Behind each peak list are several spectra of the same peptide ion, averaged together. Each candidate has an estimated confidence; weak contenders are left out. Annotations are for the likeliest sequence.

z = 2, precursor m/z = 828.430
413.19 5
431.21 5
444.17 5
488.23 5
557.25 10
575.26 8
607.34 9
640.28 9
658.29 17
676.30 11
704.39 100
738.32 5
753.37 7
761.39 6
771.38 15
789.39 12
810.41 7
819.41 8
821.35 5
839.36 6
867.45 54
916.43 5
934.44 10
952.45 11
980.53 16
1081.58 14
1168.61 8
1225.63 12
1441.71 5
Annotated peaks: 607.34 -> y5, 704.39 -> y6 +P, 867.45 -> y7 +Y, 980.53 -> y8 +I, 1081.58 -> y9 +T, 1168.61 -> y10 +S, 1225.63 -> y11 +G, 1441.71 -> y13 +SE, 431.21 -> b4, 488.23 -> b5 +G, 575.26 -> b6 +S, 676.30 -> b7 +T, 789.39 -> b8 +I, 952.45 -> b9 +Y, 413.19 -> b4-H2O, 557.25 -> b6-H2O, 658.29 -> b7-H2O, 771.38 -> b8-H2O, 934.44 -> b9-H2O, 761.39 -> a8, 819.41 -> precursor-H2O++
First choice: ITSEGSTIYPPYSLK
Confidence in the match: 99%
Modifications: none
Chemical formula: C76H118N16O25
Calculated mass: 1654.8454 Da
Share of listed intensity explained: 87%
Residues whose order the peaks leave open: I1-T2, S3-E4, P11-K15

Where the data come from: The sample was taken from Zea mays. The technique used to fragment the peptides was CID.